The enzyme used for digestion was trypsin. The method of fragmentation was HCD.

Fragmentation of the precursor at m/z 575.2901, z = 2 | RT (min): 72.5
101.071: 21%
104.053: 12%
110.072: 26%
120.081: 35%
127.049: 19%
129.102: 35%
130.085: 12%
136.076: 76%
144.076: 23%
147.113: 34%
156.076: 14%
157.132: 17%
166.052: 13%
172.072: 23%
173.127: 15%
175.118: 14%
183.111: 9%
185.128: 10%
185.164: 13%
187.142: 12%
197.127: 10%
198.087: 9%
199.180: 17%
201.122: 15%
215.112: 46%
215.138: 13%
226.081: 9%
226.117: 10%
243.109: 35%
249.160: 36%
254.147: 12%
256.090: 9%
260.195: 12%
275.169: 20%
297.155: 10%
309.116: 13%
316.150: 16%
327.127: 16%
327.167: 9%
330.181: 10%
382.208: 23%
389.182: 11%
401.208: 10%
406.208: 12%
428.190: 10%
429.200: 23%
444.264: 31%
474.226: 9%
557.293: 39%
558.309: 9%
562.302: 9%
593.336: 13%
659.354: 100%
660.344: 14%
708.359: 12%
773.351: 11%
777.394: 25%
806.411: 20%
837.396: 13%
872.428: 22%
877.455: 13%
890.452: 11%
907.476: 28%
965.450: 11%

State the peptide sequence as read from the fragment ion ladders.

Given a precursor m/z of 575.2901 and a charge of 2+, the neutral mass equals 1148.566 Da.

The y ladder begins at 19.018 (water plus a proton) and is read from the C-terminus:
y1 147.113: +128.095 = K
y3 406.208: +259.095 = possibly C(+57.02) + V, or M + Q (order not shown)
y 562.302: +156.094 = possibly R, or G + V (order not shown)
y 659.354: +97.052 = P
y 907.476: +248.122 = possibly F + T (order not shown)
MH+ - last y ion: 242.10 = possibly N + Q (order not shown)

Reading the b ions from the N-terminus, with a proton (1.007) as the start:
b 172.072: +171.065 = possibly G + N (order not shown)
b 243.109: +71.037 = A
b 872.428: +629.319 = a stretch of undetermined residues
Gap between the last b ion and the whole peptide (MH+, less water): 259.13 = possibly K + M (order not shown)

Across the two ladders, b 872.428 to the complement of y 406.208: 128.06 = Q
Across the two ladders, b 872.428 to the complement of y 147.113: 131.04 = M

Together the steps give (171.065 Da)A(248.122 Da)P(156.094 Da)QMK, with each open stretch written as its mass.

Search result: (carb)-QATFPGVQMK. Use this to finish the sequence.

Gap 171.065 -> (carb)-Q (171.064)
Gap 248.122 -> TF (248.116)
Gap 156.094 -> GV (156.090)
The whole peptide comes to 1148.565 Da, against 1148.566 measured.

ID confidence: 85%
Annotated peaks:
101.071,Imm-Q
104.053,Imm-M
120.081,Imm-F
129.102,y1-H2O
130.085,y1-NH3
144.076,a1
147.113,y1
172.072,b1
215.112,a2
226.081,b2-NH3
243.109,b2
327.127,b3-NH3
330.181,y6 2+
382.208,internal-PGVQ
389.182,y3-NH3
406.208,y3
562.302,y5
659.354,y6
872.428,b8
890.452,y8-NH3
907.476,y8